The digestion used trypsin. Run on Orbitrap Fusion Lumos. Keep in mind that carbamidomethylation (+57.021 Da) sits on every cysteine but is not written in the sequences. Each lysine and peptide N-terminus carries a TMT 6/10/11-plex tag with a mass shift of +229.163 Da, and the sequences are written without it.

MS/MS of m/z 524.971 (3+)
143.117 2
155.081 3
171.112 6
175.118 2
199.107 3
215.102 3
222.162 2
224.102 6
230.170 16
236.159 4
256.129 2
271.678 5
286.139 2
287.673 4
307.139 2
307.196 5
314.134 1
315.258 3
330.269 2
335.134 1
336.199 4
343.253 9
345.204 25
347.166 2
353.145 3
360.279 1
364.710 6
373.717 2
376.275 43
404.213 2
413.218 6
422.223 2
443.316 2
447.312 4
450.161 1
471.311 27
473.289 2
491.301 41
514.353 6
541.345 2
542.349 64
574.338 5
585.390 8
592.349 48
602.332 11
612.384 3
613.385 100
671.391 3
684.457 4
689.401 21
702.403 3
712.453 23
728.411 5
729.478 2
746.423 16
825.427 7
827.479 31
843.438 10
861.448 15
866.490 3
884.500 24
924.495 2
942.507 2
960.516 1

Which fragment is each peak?
y1+ +K at 376.275, y2+ +D at 491.301, y3+ +T at 592.349, y4+ +P at 689.401, y4++ at 345.204, y5+ +G at 746.423, y5++ at 373.717, y6+ +D at 861.448, y7+ +V at 960.516, b1+ +L at 343.253, b2+ +Q at 471.311, b3+ +A at 542.349, b4+ +A at 613.385, b5+ +V at 712.453, b6+ +D at 827.479, b7+ +G at 884.500, y2-H2O+ at 473.289, y3-H2O+ at 574.338, y3-H2O++ at 287.673, y4-H2O+ at 671.391, y4-H2O++ at 336.199, y5-H2O+ at 728.411, y5-H2O++ at 364.710, y6-H2O+ at 843.438, y6-H2O++ at 422.223, y7-H2O+ at 942.507, b7-H2O+ at 866.490, a1+ at 315.258, a2+ at 443.316, a3+ at 514.353, a4+ at 585.390, a5+ at 684.457, AV-CO internal at 143.117, GP internal at 155.081, AV internal at 171.112, PT internal at 199.107, VD internal at 215.102, GPT internal at 256.129, AVD internal at 286.139, PTD internal at 314.134, tag ion at 230.170

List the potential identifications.
LQAAVDGPTDK
Reliability: 0.99

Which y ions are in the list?
y1, y2, y3, y4, y5, y6 and y7.

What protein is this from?
B-cell receptor-associated protein (BCAP31, A0ABI7VTQ7), residues 350 to 360.

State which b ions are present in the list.
b1, b2, b3, b4, b5, b6 and b7.

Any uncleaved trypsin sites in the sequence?
None present.